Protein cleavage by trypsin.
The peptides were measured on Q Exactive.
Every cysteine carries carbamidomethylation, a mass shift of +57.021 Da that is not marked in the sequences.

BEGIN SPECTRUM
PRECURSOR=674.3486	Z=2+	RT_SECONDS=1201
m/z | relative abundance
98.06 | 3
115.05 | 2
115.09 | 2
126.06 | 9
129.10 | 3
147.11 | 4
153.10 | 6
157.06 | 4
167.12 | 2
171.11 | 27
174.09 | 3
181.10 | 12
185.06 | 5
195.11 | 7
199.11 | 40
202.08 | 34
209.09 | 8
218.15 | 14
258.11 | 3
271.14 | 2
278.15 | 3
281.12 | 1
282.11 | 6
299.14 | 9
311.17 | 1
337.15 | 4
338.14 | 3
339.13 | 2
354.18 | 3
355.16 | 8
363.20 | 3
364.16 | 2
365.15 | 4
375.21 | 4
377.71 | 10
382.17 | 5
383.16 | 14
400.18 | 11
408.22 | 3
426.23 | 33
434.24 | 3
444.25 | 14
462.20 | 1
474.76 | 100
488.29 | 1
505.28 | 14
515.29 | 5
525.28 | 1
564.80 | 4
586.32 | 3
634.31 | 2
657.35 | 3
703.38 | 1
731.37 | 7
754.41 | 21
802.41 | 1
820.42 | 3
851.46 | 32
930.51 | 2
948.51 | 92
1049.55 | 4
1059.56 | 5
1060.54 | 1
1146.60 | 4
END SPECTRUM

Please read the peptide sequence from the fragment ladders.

Precursor (2+) at m/z 674.3486: neutral mass 1346.683 Da.

y series | from C-terminus | start H2O + H+ (19.018):
y1 147.11: +128.09 = K
y2 218.15: +71.04 = A
y4 444.25: +226.10 = maybe E + P; order not shown
y5 515.29: +71.04 = A
y6 586.32: +71.03 = A
y7 657.35: +71.03 = A
y8 754.41: +97.06 = P
y9 851.46: +97.05 = P
y10 948.51: +97.05 = P
y11 1049.55: +101.04 = T
Final y -> MH+: 298.14 = a gap (residues unknown)

b ions, from the N-terminus, starting at a proton (1.007):
b2 202.08: +201.07 = maybe N + S; order not shown
b3 299.14: +97.06 = P
b4 400.18: +101.04 = T

Together the steps give [gap 201.07]PTPPPAAA[gap 226.10]AK, with each open stretch written as its mass.

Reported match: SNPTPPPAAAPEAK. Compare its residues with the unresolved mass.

The gap of 201.07 is SN, calculated 201.075.
The gap of 226.10 is PE, calculated 226.095.
Peptide mass: 1346.683 Da (calculated).

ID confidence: secure, 99%
Fragment matches: 147.11 (y1+), 218.15 (y2+), 444.25 (y4+), 515.29 (y5+), 586.32 (y6+), 657.35 (y7+), 754.41 (y8+), 377.71 (y8++), 851.46 (y9+), 426.23 (y9++), 948.51 (y10+), 474.76 (y10++), 1049.55 (y11+), 525.28 (y11++), 202.08 (b2+), 299.14 (b3+), 400.18 (b4+), 129.10 (y1-H2O+), 930.51 (y10-H2O+), 564.80 (y12-H2O++), 185.06 (b2-NH3+), 281.12 (b3-H2O+), 282.11 (b3-NH3+), 382.17 (b4-H2O+), 383.16 (b4-NH3+), 174.09 (a2+), 271.14 (a3+), 167.12 (internal-PP-CO), 171.11 (internal-PT-CO), 181.10 (internal-PT-H2O), 195.11 (internal-PP), 199.11 (internal-PT), 311.17 (internal-PAAA), 363.20 (internal-PPPA), 408.22 (internal-PPAAA), 434.24 (internal-PPPAA), 505.28 (internal-PPPAAA)